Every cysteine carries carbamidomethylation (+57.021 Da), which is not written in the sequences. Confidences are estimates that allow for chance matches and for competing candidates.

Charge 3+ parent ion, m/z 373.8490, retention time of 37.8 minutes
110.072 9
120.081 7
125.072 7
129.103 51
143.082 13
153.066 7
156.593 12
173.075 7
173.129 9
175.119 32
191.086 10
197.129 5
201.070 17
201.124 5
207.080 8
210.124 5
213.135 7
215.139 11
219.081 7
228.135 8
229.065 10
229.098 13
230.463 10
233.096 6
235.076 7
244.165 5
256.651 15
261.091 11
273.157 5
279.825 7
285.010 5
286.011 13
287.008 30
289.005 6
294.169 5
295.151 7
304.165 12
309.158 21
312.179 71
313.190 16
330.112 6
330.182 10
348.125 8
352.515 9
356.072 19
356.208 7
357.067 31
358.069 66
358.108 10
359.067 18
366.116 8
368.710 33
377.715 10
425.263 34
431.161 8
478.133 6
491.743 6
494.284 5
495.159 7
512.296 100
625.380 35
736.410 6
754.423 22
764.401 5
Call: MSM(ox)EISIHR (50%) / M(ox)SMEISIHR (45%)
Localization is not certain.
Source protein: Serine/threonine-protein kinase PLK1 (PLK1, P53350); Residues: 98-106; Species: Homo sapiens
Fragment ions, taking the likeliest candidate:
immonium H: 110.072
y2^2+: 156.593
internal IS-CO: 173.129
y1: 175.119
a2: 191.086
b2-H2O: 201.070
internal IS: 201.124
internal SM(ox)-CO: 207.080
y3^2+: 213.135
b2: 219.081
internal SM(ox): 235.076
y4^2+: 256.651
y2-H2O: 294.169
y2-NH3: 295.151
y2: 312.179
y5^2+: 313.190
precursor-CH4SO^3+: 352.515
b3: 366.116
y6-H2O^2+: 368.710
y6^2+: 377.715
y3: 425.263
b4-CH4SO: 431.161
y4-H2O: 494.284
b4: 495.159
y4: 512.296
y5: 625.380
y6-H2O: 736.410
y6: 754.423

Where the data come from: Source species: Homo sapiens. Digestion: trypsin. Dissociation method: HCD.